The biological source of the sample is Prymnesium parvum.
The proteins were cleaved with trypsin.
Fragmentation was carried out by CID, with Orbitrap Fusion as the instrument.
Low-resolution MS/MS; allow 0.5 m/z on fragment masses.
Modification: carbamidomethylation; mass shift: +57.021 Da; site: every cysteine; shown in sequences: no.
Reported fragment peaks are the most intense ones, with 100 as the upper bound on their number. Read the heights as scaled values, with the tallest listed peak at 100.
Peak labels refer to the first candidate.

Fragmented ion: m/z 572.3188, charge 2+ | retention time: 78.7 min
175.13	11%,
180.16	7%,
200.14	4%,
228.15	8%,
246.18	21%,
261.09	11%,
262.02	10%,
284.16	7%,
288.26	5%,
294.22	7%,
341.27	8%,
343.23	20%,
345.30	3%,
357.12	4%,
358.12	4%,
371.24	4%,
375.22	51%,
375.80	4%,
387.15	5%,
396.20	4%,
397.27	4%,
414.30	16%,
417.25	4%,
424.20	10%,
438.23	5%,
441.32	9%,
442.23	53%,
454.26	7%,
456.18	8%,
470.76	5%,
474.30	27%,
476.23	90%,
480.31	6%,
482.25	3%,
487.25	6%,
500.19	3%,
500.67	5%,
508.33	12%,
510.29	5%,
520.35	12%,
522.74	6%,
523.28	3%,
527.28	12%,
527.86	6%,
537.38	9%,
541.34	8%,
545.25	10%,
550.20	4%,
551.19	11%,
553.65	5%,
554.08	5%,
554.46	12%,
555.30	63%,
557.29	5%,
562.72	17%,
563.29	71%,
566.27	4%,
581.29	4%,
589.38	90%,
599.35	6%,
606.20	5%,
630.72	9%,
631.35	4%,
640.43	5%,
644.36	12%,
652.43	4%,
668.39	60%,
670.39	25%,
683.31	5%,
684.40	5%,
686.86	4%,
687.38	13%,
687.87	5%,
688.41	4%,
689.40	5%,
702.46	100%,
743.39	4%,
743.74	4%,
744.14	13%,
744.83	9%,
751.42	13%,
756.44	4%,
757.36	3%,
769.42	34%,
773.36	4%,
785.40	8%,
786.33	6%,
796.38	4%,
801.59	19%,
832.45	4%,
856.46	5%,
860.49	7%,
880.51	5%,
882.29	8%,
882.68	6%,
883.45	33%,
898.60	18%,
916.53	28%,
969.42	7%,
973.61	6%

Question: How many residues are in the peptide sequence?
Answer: Its length is 11 residues.

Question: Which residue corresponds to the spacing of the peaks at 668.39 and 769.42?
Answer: Measured gap 101.03 versus residue mass 101.05: a match to threonine (T).

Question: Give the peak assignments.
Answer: [(175.13, "y1 +R"), (246.18, "y2 +A"), (375.22, "y3 +E"), (476.23, "y4 +T"), (589.38, "y5 +L"), (702.46, "y6 +L"), (801.59, "y7 +V"), (916.53, "y8 +D"), (508.33, "y9++ +V"), (228.15, "b3 +AGV"), (343.23, "b4 +D"), (442.23, "b5 +V"), (555.30, "b6 +L"), (668.39, "b7 +L"), (769.42, "b8 +T"), (898.60, "b9 +E"), (684.40, "y6-H2O"), (424.20, "b5-H2O"), (751.42, "b8-H2O"), (880.51, "b9-H2O"), (200.14, "a3"), (414.30, "a5"), (640.43, "a7"), (563.29, "precursor-H2O++")]

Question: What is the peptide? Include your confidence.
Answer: AGVDVLLTEAR (0.99)

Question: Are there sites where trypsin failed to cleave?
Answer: No.